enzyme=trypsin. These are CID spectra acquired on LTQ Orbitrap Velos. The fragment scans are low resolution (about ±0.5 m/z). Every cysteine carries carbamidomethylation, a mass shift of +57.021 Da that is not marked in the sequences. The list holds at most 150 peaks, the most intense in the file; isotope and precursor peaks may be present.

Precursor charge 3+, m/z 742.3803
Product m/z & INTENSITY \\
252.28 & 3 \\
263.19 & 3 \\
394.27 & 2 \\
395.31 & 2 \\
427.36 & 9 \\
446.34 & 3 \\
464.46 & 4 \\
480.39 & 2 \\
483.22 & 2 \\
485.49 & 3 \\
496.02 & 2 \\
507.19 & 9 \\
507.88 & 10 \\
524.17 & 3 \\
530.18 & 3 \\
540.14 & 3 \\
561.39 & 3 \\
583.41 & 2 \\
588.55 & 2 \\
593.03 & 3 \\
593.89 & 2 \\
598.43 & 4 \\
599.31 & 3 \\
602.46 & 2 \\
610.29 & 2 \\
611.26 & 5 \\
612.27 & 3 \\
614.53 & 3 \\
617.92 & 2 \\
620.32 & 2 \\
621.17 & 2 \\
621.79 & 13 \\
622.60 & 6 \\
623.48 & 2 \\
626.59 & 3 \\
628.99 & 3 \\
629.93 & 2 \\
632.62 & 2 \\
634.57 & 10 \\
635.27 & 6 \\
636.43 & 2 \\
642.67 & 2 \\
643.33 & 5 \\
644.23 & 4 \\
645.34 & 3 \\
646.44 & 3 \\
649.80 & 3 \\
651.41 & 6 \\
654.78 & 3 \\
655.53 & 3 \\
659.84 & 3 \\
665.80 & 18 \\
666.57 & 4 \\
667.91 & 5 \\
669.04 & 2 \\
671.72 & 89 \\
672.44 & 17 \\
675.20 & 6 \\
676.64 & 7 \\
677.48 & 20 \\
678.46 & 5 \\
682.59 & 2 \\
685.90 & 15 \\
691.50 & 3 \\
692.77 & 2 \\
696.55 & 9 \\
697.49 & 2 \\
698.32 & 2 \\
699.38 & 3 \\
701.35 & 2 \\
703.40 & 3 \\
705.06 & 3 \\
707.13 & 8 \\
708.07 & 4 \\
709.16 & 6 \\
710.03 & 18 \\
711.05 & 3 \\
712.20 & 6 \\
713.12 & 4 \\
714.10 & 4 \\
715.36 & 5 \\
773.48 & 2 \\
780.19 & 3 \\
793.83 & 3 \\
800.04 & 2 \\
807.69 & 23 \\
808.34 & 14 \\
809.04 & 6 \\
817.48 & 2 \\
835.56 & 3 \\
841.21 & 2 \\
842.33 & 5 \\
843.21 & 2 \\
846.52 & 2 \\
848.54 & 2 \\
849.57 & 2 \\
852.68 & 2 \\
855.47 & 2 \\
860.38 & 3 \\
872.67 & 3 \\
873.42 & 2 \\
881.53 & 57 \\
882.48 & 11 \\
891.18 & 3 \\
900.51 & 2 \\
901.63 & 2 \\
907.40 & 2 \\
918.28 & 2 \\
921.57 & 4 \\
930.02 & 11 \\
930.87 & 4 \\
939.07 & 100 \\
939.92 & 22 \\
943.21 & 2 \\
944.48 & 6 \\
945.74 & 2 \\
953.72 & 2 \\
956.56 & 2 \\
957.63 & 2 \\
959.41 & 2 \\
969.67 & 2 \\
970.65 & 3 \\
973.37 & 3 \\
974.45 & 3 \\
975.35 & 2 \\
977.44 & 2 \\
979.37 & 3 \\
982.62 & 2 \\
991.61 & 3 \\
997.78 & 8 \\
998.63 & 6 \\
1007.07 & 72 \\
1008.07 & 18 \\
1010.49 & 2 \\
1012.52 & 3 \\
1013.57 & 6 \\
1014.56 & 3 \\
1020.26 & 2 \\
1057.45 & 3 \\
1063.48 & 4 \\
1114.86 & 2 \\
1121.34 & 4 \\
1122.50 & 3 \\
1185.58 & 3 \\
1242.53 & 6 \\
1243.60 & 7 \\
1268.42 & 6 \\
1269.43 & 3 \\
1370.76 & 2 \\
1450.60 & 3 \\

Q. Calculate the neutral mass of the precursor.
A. 2224.119 Da = 3 × (m/z − 1.00728).

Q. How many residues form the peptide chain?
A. A total of 21 residues.

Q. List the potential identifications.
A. VIK(+8.01)DFMIQGGDFTR(+10.01)GDGTGGK(+8.01)
Match probability: 0.99
Other possibilities: none close

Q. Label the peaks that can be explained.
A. 427.36 y5, 507.19 y10++, 621.79 y13++, 671.72 y19+++ or b12-H2O++, 685.90 y14++, 807.69 y16++, 855.47 b7, 881.53 y17++, 930.02 y18-H2O++, 939.07 y18++, 1007.07 y19++, 1013.57 y10, 1014.56 y10 13C, 1185.58 y12, 1242.53 y13, 1370.76 y14

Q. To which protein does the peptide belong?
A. Peptidyl-prolyl cis-trans isomerase B (PPIB, P23284), residues 96 to 116.

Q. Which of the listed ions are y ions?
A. y5, y10, y12, y13, y14, y16, y17, y18 and y19.

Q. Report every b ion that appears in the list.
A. b7.